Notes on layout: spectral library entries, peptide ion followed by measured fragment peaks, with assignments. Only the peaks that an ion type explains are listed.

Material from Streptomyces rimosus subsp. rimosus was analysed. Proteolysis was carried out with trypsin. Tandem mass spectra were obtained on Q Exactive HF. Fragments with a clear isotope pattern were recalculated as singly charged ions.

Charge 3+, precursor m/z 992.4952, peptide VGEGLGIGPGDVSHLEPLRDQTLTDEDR
244.093 [3] (internal DQ)
290.146 [3] (y2)
343.162 [2] (b4)
357.178 [3] (internal GEGL)
419.189 [6] (y3)
485.272 [3] (a6)
495.258 [3] (b6-H2O)
513.267 [2] (b6)
598.358 [4] (a7)
608.342 [3] (b7-H2O)
626.351 [1] (b7)
665.361 [2] (b8-H2O)
977.453 [4] (y8)
1441.697 [1] (y12-NH3)
1458.719 [8] (y12)
1587.759 [3] (y13)
1700.842 [3] (y14)
1837.898 [4] (y15)
1924.936 [7] (y16)
2024.009 [18] (y17)
2139.029 [3] (y18)
2196.054 [4] (y19)
2275.077 [1] (y20-H2O)
2293.109 [40] (y20)
2332.112 [9] (y21-H2O)
2350.131 [100] (y21)
2463.215 [14] (y22)
2502.214 [3] (y23-H2O)
2520.225 [4] (y23)
2633.319 [1] (y24)
2975.482 [2] (prec)
ID confidence: very strong

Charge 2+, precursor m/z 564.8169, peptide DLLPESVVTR
84.045 [3] (imm. E-H2O)
86.097 [57] (imm. L/I)
102.055 [2] (imm. E)
112.087 [3] (imm. R-NH3)
158.093 [3] (y1-NH3)
175.120 [19] (y1)
183.150 [3] (internal LP-CO)
199.108 [8] (internal PE-CO)
201.124 [36] (a2)
211.144 [2] (internal LP)
227.103 [7] (internal PE)
229.119 [36] (b2)
314.138 [2] (internal PES)
375.232 [2] (y3)
385.213 [3] (y7-H2O^2+)
561.338 [17] (y5)
690.379 [9] (y6)
770.399 [2] (y7-NH3)
787.433 [100] (y7)
900.520 [5] (y8)
ID confidence: very strong

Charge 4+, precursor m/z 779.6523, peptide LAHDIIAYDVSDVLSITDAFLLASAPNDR
215.104 [8] (internal DV)
215.139 [7] (internal IT)
254.150 [8] (internal LAS-H2O)
272.161 [19] (internal LAS)
279.098 [8] (internal YD)
288.118 [8] (internal TDA)
302.135 [8] (internal DVS)
350.136 [9] (internal AYD)
401.205 [11] (internal VSDV)
437.215 [15] (b4)
484.215 [12] (y4-NH3)
501.243 [77] (y4)
550.300 [22] (b5)
572.281 [34] (y5)
659.311 [85] (y6)
663.385 [32] (b6)
730.349 [95] (y7)
734.422 [37] (b7)
825.427 [6] (y8-H2O)
843.435 [67] (y8)
897.485 [26] (b8)
956.519 [25] (y9)
1012.512 [100] (b9)
1103.589 [22] (y10)
1111.583 [38] (b10)
1289.654 [7] (y12)
1313.639 [50] (b12)
1390.707 [8] (y13)
1412.707 [9] (b13)
ID confidence: very strong

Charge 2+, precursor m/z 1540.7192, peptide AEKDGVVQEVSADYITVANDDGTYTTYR
244.130 [7] (internal KD)
272.125 [6] (internal DGV)
357.177 [6] (internal VQE)
400.219 [7] (internal KDGV)
439.233 [8] (y3)
444.210 [22] (b4)
501.232 [5] (b5)
540.279 [8] (y4)
572.306 [10] (a6)
582.291 [6] (b6-H2O)
600.301 [30] (b6)
671.372 [6] (a7)
699.370 [29] (b7)
703.341 [6] (y5)
827.425 [13] (b8)
861.413 [100] (y7)
956.472 [22] (b9)
976.438 [43] (y8)
1027.546 [6] (a10)
1037.527 [8] (b10-H2O)
1055.544 [31] (b10)
1091.469 [10] (y9)
1142.569 [10] (b11)
1205.513 [25] (y10)
1213.609 [11] (b12)
1276.548 [93] (y11)
1328.636 [24] (b13)
1375.617 [28] (y12)
1440.671 [5] (y26^2+)
1458.669 [5] (y13-H2O)
1476.668 [100] (y13)
1491.696 [6] (b14)
1589.748 [41] (y14)
1604.781 [18] (b15)
1752.819 [39] (y15)
1804.896 [14] (b17)
1867.843 [40] (y16)
1938.881 [35] (y17)
2008.871 [5] (y18-NH3)
2025.910 [98] (y18)
2124.982 [42] (y19)
2220.017 [11] (b21)
2236.001 [7] (y20-H2O)
2254.040 [35] (y20)
2365.058 [24] (y21-NH3)
2382.095 [45] (y21)
2481.124 [54] (y22)
2880.373 [8] (y26)
ID confidence: very strong